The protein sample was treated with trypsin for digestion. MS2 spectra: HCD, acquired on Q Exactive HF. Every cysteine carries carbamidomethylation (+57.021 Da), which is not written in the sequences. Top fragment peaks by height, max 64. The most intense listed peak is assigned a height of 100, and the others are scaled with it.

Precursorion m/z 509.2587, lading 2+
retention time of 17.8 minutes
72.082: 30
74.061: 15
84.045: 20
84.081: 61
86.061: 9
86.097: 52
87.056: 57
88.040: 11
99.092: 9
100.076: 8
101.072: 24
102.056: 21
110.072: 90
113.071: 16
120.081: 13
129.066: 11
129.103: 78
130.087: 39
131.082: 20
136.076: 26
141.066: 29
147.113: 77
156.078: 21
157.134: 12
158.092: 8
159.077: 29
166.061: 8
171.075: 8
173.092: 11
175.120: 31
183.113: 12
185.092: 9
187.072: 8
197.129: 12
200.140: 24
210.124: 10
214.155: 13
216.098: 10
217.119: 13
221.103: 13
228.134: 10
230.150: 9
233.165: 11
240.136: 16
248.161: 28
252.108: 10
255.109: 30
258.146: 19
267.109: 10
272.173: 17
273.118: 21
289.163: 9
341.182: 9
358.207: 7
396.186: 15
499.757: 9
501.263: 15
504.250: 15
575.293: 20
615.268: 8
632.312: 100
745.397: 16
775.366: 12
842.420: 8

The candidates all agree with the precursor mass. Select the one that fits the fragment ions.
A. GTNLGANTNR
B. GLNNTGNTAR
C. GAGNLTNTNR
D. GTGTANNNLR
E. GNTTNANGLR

Answer: A (GTNLGANTNR). Matching b and y ions: 8 for A, 1 for B, 4 for C, 3 for D and 3 for E.

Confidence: confident
Marked peaks: 632.312 -> y_6 | 87.056 -> imm N | 86.097 -> imm L/I | 175.120 -> y_1 | 255.109 -> b_3-H2O | 159.077 -> b_2 | 141.066 -> b_2-H2O | 273.118 -> b_3 | 131.082 -> a_2 | 575.293 -> y_5 | 745.397 -> y_7 | 504.250 -> y_4 | 74.061 -> imm T | 289.163 -> y_2 | 842.420 -> y_8-NH3 | 158.092 -> y_1-NH3